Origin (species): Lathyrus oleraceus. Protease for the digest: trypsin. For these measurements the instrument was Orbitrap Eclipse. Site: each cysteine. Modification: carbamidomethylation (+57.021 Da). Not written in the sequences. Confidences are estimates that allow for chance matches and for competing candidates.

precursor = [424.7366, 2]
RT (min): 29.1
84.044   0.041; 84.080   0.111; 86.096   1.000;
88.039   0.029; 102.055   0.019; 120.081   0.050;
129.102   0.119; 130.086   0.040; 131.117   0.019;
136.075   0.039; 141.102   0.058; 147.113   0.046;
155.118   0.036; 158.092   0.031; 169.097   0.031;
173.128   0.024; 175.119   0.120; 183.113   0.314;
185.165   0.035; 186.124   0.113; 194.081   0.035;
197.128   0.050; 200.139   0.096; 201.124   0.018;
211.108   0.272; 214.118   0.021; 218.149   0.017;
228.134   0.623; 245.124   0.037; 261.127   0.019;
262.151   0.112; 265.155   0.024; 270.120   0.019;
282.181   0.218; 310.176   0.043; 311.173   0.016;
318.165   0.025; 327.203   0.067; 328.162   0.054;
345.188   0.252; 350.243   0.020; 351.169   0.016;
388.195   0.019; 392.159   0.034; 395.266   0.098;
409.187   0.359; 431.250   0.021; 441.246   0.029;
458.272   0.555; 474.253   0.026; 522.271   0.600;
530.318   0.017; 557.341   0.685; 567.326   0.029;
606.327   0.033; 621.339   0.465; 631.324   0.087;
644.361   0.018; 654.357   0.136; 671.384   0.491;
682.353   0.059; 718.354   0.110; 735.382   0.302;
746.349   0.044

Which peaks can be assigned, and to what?
y1 175.119
y2 262.151
y3 409.187
y4 522.271
y5 621.339
y5(2+) 311.173
y6 735.382
b2 228.134
b3 327.203
y1-NH3 158.092
y2-NH3 245.124
y3-CH4SO 345.188
y3-NH3 392.159
y4-CH4SO 458.272
y5-CH4SO 557.341
y6-CH4SO 671.384
y6-NH3 718.354
b2-NH3 211.108
b3-NH3 310.176
a2 200.139
internal NV-CO 186.124
internal NV 214.118
internal LM(+15.99) 261.127
L/I immonium 86.096

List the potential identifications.
LNVLM(+15.99)SR (prob. 99%)

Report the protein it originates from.
Uncharacterized protein (KIW84_015818, A0A9D5H117, Pisum sativum), residues 57 to 63.

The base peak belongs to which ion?
Ion: L/I immonium. m/z: 86.096. Corresponds to the immonium ion of leucine or isoleucine.

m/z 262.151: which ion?
The ion observed at m/z 262.151 is y2. It represents the last 2 residues (SR), charge 1+.